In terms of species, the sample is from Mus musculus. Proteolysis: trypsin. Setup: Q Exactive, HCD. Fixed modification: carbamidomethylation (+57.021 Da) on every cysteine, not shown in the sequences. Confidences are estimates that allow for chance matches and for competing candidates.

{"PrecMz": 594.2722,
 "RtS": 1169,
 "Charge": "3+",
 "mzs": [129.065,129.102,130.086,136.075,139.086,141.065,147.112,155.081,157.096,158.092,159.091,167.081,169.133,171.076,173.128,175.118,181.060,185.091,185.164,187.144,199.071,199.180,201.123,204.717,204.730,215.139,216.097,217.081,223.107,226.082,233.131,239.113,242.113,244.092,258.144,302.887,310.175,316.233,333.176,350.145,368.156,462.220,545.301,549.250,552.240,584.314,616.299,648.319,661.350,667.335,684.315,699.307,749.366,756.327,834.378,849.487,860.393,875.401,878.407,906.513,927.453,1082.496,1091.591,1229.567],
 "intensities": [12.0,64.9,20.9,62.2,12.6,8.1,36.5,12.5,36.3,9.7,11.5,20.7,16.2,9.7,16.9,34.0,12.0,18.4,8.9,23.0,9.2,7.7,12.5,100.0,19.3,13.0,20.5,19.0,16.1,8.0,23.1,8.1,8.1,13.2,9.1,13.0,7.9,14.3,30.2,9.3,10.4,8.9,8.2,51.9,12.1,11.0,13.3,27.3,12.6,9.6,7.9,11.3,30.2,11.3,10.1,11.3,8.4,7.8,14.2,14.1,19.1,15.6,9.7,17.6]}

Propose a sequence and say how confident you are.
(ac)-AAETHFGFETVSEGEK
Confidence in the match: 0.85

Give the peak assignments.
y1-H2O+: 129.102
y5+: 549.250
y1+: 147.112
a2+: 157.096
y7+: 749.366
y3+: 333.176
y6+: 648.319
y1-NH3+: 130.086
b2-H2O+: 167.081
b2+: 185.091
y11+: 1229.567
y10+: 1082.496
y8+: 878.407
b5+: 552.240
b7+: 756.327
b6+: 699.307
int ETH: 368.156
y15++: 834.378
int ETH-H2O: 350.145
y2-H2O+: 258.144
y4+: 462.220
y8-H2O+: 860.393

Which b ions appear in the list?
b2, b5, b6 and b7.